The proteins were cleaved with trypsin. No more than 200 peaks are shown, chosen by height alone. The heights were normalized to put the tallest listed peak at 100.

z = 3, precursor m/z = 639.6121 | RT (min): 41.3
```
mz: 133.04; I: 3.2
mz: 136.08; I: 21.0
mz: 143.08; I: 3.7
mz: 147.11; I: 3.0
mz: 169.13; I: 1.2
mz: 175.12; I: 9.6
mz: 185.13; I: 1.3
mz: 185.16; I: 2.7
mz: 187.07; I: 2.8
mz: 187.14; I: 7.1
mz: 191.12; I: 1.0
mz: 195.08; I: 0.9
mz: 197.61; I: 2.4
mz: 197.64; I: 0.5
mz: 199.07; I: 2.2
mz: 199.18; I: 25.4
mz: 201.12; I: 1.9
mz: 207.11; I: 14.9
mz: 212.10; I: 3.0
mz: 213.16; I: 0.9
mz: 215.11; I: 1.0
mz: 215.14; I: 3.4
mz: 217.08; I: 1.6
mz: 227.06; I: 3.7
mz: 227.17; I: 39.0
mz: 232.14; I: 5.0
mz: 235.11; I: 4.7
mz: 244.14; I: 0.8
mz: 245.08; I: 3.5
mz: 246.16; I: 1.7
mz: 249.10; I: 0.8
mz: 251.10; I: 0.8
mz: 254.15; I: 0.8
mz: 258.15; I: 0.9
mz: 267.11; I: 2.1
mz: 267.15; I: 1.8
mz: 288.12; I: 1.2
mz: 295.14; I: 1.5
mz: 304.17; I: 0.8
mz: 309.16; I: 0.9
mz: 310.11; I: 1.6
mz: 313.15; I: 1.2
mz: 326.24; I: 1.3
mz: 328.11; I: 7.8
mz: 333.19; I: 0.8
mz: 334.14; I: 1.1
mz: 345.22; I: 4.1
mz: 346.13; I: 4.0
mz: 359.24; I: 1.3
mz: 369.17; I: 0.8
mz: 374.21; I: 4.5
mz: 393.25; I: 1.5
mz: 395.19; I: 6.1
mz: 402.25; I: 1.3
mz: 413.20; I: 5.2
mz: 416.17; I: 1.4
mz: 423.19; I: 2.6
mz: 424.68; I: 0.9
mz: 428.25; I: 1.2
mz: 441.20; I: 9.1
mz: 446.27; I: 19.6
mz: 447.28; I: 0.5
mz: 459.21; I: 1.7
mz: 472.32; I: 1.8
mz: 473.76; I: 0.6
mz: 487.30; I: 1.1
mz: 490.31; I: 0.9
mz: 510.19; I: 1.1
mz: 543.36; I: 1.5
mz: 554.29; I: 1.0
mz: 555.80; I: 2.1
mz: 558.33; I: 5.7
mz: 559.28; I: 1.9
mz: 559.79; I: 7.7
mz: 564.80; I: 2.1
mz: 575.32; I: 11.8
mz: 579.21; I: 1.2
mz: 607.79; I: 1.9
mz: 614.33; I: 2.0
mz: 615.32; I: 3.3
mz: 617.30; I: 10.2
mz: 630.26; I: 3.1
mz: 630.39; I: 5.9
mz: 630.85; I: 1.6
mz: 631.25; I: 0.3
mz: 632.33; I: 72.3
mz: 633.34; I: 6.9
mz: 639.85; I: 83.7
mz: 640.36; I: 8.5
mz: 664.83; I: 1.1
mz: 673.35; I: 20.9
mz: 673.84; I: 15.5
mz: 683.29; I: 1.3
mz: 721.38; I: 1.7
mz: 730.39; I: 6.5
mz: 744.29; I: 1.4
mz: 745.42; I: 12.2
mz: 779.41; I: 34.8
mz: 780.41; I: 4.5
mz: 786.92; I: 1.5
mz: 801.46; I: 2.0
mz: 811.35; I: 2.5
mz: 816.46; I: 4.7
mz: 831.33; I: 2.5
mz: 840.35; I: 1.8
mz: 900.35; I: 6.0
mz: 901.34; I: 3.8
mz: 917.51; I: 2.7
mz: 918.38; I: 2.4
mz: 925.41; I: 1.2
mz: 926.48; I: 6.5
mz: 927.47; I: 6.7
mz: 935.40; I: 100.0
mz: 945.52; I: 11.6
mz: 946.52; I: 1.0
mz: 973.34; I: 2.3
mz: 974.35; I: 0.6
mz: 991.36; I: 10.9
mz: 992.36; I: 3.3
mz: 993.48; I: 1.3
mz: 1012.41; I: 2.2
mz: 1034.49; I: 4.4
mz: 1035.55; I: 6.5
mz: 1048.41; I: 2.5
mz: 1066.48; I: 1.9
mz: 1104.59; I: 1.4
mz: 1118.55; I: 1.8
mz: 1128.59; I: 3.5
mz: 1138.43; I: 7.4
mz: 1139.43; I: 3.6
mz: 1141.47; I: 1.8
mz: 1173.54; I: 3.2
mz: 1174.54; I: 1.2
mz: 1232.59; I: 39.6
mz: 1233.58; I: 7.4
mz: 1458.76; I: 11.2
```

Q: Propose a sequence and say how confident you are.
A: {"AYEEHNSC[+57.0215]FFGETIGR": "99%"}

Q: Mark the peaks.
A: imm. C(cam) (133.04) | imm. Y (136.08) | y1 (175.12) | a2 (207.11) | y2-17 (215.11) | y2 (232.14) | b2 (235.11) | internal GET (288.12) | internal FGE (334.14) | y3 (345.22) | b7^2 (416.17) | y4 (446.27) | y4 iso1 (447.28) | internal EEHN (510.19) | y5 (575.32) | y6-18 (614.33) | b5 (630.26) | y6 (632.33) | y6 iso1 (633.34) | b6 (744.29) | y7 (779.41) | y7 iso1 (780.41) | b7 (831.33) | y8 (926.48) | b8-18 (973.34) | b8-18 iso1 (974.35) | b8 (991.36) | b8 iso1 (992.36) | b9 (1138.43) | b9 iso1 (1139.43) | y10 (1173.54) | y10 iso1 (1174.54)